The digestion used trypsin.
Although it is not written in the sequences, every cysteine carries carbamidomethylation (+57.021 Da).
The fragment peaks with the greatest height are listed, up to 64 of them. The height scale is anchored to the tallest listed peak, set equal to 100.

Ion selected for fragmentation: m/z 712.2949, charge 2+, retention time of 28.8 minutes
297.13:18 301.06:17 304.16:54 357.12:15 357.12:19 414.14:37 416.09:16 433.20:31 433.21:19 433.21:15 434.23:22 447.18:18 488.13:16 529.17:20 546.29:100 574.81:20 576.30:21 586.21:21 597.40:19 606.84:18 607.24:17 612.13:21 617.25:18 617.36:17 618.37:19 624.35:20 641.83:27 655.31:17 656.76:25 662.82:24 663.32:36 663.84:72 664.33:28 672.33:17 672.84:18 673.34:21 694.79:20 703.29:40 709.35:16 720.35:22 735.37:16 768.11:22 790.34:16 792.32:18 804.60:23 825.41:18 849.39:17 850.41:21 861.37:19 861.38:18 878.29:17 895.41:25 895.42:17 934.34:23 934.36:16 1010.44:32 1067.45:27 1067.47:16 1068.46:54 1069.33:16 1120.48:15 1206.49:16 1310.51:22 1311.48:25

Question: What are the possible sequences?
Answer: LY[Phospho]GDADYLEER
Match confidence: secure, 99%

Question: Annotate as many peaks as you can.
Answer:
mz,ion
546.29,y4
304.16,y2
703.29,precursor-H2O 2+
414.14,b3
1010.44,y8
1310.51,y10
529.17,b4
433.21,y3
357.12,b2
878.29,b7
895.42,y7
709.35,y5
1067.47,y9
416.09,int(Y[Phospho]GD)

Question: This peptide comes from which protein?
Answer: CTP synthase 1 (CTPS1, P17812), residues 467 to 477.

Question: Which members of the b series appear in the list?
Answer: b2, b3, b4 and b7.

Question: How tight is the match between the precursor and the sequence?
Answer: By calculation the m/z is 712.2925, which means an error of +3.4 ppm.